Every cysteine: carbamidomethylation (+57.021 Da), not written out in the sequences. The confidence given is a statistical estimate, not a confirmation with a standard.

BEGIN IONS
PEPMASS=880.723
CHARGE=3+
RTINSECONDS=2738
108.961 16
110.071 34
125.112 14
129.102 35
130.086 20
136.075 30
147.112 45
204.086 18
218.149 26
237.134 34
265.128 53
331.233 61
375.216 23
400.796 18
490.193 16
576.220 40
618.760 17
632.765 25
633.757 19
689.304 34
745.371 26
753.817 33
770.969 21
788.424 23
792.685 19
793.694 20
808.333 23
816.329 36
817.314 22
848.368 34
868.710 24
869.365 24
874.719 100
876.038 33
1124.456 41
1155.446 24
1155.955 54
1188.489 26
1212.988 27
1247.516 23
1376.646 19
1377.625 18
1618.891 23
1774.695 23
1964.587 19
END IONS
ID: (+27.99)-VHKECCHGDLLECADDRADLAK
Certainty: 0.80
Could also be: none
Observed mass: 2639.147 Da
Peaks accounted for:
- y1, 147.112
- y2, 218.149
- y3, 331.233
- y7, 788.424
- y12, 1376.646
- y13^2+, 745.371
- y19^2+, 1124.456
- y20^3+, 792.685
- b2, 265.128
- b7^2+, 490.193
- b9^2+, 576.220
- b10^2+, 632.765
- b11, 1377.625
- b11^2+, 689.304
- b12^2+, 753.817
- b14^2+, 869.365
- b21^2+, 1247.516
- y1-18, 129.102
- y1-17, 130.086
- b3-18, 375.216
- a2, 237.134
- precursor-18^3+, 874.719
- imm. H, 110.071

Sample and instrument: The sample under study is from Homo sapiens. The study asks how oncogenic NRAS Q61 mutants are stabilised in melanoma and identifies CK1δ and the deubiquitinase USP46 as regulators. Tandem affinity purification coupled to mass spectrometry was used to find interactors of FLAG-S-tagged NRAS Q61R and USP46, compared with an empty vector control, in melanoma cells. The sample: material: cells; treatment: bait: FLAG-S-USP46; extract: tandem affinity purification (anti-FLAG then S-protein). Proteolysis was carried out with trypsin. Fragmentation was carried out by HCD, with Q Exactive as the instrument.